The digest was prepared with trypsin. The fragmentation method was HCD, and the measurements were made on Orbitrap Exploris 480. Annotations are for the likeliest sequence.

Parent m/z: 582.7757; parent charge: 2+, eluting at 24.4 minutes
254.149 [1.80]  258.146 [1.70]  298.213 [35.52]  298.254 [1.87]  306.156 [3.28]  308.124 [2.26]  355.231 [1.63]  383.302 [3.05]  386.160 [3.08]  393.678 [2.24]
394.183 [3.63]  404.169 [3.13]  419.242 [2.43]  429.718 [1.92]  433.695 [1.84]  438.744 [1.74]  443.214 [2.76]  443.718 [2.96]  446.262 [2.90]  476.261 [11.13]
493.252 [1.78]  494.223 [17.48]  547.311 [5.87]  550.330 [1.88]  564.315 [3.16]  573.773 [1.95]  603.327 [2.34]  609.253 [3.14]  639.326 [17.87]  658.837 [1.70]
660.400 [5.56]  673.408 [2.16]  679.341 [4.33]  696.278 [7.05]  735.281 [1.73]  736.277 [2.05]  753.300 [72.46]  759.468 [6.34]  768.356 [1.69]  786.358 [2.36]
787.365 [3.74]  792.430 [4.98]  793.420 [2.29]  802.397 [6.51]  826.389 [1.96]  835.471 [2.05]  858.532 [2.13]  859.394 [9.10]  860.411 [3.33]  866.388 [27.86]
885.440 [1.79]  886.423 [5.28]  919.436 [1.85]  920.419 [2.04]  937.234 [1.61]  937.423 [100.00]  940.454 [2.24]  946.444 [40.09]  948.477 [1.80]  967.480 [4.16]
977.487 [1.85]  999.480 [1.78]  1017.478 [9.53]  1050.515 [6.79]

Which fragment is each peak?
- 946.444: y8
- 639.326: y5
- 476.261: y4
- 1017.478: y9
- 802.397: y6
- 419.242: y3
- 308.124: internal-SGY
- 573.773: parent-H2O++
- 999.480: y9-H2O

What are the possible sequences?
FASGYYGPFR, probability 99%
Probably mixed in: IIAIGSDGMMR, charge 2, m/z 582.30; its peaks: b3 298.213, y4 494.223, y5 609.253, y6 696.278, y7 753.300, y8 866.388, y9 937.423, y10 1050.515